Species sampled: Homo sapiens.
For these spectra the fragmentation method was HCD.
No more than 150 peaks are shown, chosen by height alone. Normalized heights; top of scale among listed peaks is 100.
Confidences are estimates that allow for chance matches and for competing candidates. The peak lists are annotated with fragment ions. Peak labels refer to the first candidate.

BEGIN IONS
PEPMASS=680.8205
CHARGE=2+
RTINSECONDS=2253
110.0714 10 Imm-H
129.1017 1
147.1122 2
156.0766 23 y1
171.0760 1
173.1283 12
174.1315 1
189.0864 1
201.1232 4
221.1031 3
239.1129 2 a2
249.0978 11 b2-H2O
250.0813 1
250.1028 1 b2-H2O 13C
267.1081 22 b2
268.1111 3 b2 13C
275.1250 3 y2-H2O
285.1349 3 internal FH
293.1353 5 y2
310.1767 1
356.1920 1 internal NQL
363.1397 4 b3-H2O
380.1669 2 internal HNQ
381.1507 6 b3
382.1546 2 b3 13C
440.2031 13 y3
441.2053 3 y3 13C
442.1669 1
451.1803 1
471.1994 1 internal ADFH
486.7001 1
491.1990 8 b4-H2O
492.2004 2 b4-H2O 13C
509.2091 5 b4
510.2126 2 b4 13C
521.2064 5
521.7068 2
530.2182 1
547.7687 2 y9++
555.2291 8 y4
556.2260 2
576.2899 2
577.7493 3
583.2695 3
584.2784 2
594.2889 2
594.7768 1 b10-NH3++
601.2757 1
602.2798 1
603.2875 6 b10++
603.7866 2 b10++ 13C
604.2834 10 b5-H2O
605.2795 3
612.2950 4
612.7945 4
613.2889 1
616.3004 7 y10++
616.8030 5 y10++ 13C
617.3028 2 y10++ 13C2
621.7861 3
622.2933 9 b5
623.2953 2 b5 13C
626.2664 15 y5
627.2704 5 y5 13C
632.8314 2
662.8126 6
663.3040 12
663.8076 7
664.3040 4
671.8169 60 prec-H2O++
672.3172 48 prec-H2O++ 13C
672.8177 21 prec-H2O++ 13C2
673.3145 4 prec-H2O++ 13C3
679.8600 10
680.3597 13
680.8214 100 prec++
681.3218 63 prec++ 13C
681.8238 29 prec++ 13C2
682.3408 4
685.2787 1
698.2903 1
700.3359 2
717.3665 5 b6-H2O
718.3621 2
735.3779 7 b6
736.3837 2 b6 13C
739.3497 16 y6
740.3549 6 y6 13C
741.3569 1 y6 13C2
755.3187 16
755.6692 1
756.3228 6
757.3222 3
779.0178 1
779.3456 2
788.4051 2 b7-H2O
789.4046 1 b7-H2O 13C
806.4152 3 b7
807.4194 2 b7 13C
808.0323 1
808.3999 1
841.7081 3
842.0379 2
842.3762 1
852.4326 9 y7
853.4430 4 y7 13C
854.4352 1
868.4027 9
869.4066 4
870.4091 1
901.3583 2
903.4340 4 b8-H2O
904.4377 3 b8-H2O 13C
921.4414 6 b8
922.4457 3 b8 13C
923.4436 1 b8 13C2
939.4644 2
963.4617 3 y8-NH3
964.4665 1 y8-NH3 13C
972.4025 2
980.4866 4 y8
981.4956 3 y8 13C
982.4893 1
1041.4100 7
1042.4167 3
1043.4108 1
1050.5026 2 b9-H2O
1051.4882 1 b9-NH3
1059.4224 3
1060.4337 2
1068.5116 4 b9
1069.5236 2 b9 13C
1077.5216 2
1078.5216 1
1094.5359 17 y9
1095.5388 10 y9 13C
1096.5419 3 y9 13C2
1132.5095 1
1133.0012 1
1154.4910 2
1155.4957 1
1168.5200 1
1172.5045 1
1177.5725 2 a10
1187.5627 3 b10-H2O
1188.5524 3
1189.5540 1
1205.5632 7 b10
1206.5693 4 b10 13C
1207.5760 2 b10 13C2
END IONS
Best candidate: EHNQLLADFHH [99%]
Modified residues: none; Elemental formula: C60H85N19O18; Calculated mass: 1359.6320 Da; Precursor error: -4.1 ppm; Intensity explained: 75%; Bonds covered: 10 of 10; Precursor neutral mass: 1359.626 Da